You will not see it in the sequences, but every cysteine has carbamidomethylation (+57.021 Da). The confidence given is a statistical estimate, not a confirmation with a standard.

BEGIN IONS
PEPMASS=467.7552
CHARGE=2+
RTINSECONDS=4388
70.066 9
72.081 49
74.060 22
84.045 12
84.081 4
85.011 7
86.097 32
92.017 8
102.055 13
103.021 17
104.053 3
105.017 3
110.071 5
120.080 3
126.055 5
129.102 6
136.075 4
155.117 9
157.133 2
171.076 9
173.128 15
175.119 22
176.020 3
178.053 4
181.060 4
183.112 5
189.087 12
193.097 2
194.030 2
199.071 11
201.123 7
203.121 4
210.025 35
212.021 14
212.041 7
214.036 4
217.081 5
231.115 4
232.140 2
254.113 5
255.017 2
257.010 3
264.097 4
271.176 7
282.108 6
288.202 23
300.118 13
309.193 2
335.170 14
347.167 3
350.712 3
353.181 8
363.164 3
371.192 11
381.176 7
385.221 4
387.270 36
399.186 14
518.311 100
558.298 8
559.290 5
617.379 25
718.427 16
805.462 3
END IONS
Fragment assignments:
175.119 y1
288.202 y2
387.270 y3
518.311 y4
617.379 y5
309.193 y5++
718.427 y6
805.462 y7
217.081 b2
271.176 y2-NH3
350.712 y6-H2O++
199.071 b2-H2O
300.118 b3-H2O
399.186 b4-H2O
102.055 a1
189.087 a2
173.128 int. TV-CO
183.112 int. TV-H2O
201.123 int. TV
203.121 int. VM-CO
231.115 int. VM
72.081 Imm-V
74.060 Imm-T
84.045 Imm-E-H2O
86.097 Imm-L/I
104.053 Imm-M
Candidate peptides: {"ESTVMVLR": "99%"}
Modified residues: none; Formula: C39H71N11O13S; Monoisotopic mass: 933.4954 Da; Matched intensity: 64%; Backbone bonds with an ion: 7 of 7; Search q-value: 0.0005; Observed mass: 933.496 Da; Specificity: one end was not made by the enzyme

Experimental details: Organisms in this study: Homo sapiens and Mus musculus. The proteins underwent trypsin digestion. Measurements were performed with Q Exactive as the instrument.